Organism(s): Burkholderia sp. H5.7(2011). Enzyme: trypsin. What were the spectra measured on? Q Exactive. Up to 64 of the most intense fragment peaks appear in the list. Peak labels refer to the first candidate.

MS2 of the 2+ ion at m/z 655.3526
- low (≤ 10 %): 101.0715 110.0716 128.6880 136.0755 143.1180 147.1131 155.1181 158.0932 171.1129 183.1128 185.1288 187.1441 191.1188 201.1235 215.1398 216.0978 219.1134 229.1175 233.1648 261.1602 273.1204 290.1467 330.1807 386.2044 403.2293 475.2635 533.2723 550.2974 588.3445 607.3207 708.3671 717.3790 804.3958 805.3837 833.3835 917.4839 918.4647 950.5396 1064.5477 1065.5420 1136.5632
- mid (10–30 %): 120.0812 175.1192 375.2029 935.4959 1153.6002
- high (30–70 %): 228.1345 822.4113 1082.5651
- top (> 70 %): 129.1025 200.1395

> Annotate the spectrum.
{"y1 +R": 175.1192, "y2 +D": 290.1467, "y3 +L": 403.2293, "y4 +F": 550.2974, "y5 +G": 607.3207, "y6 +T": 708.3671, "y7 +N": 822.4113, "y8 +I": 935.4959, "y9 +F": 1082.5651, "y10 +A": 1153.6002, "b2 +(+57.02)-VA": 228.1345, "b3 +F": 375.2029, "y1-NH3": 158.0932, "y2-NH3": 273.1204, "y3-NH3": 386.2044, "y4-NH3": 533.2723, "y7-H2O": 804.3958, "y7-NH3": 805.3837, "y8-H2O": 917.4839, "y8-NH3": 918.4647, "y9-H2O": 1064.5477, "y9-NH3": 1065.5420, "a1": 129.1025, "a2": 200.1395, "AF-CO internal": 191.1188, "LD-CO internal": 201.1235, "NT internal": 216.0978, "AF internal": 219.1134, "LD internal": 229.1175, "FI-CO internal": 233.1648, "FI internal": 261.1602, "imm(F)": 120.0812}

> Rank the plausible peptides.
(+57.02)-VAFINTGFLDR (confidence 85%); alternatively none of these (confidence 15%)

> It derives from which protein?
Malate synthase G (glcB, A0A8I1APY6, Burkholderia cepacia), residues 444 to 454; it is shared, with other genes numbering 1.

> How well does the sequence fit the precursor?
Theory gives m/z 655.3486; the error is then +6.1 ppm.